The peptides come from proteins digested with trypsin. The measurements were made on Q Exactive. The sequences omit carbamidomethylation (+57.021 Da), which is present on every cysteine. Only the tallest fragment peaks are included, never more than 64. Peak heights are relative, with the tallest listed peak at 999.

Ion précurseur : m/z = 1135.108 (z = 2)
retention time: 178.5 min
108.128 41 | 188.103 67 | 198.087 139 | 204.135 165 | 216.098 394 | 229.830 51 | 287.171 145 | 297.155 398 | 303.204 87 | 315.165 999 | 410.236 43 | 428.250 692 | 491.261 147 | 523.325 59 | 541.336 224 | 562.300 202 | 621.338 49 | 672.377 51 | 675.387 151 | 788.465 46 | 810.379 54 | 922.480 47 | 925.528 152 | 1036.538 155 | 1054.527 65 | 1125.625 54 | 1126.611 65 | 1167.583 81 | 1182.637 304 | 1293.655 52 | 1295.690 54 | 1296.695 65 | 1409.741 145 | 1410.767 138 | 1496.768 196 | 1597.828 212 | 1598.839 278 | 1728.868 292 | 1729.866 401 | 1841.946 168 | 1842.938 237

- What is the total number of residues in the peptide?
  Number of residues: 22.

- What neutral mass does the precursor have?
  2268.201 Da, obtained as 2 × (m/z − 1.00728).

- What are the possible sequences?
  NTVIIMTSNLGAEHLLAGMVGK (prob. 99%)

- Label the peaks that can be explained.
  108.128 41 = ? | 188.103 67 = a(2) | 198.087 139 = b(2)-H2O | 204.135 165 = y(2) | 216.098 394 = b(2) | 229.830 51 = ? | 287.171 145 = a(3) | 297.155 398 = b(3)-H2O | 303.204 87 = y(3) | 315.165 999 = b(3) | 410.236 43 = b(4)-H2O | 428.250 692 = b(4) | 491.261 147 = y(5) | 523.325 59 = b(5)-H2O | 541.336 224 = b(5) | 562.300 202 = y(6) | 621.338 49 = ? | 672.377 51 = b(6) | 675.387 151 = y(7) | 788.465 46 = y(8) | 810.379 54 = ? | 922.480 47 = ? | 925.528 152 = y(9) | 1036.538 155 = ? | 1054.527 65 = ? | 1125.625 54 = y(11) | 1126.611 65 = precursor-NH3^2 | 1167.583 81 = ? | 1182.637 304 = y(12) | 1293.655 52 = ? | 1295.690 54 = y(13) | 1296.695 65 = y(13) isotope | 1409.741 145 = y(14) | 1410.767 138 = ? | 1496.768 196 = y(15) | 1597.828 212 = y(16) | 1598.839 278 = y(16) isotope | 1728.868 292 = y(17) | 1729.866 401 = y(17) isotope | 1841.946 168 = y(18) | 1842.938 237 = y(18) isotope

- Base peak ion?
  Ion b(3) is the peak at m/z 315.165: the first 3 residues (NTV), charge 1+.

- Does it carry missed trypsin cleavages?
  No, none.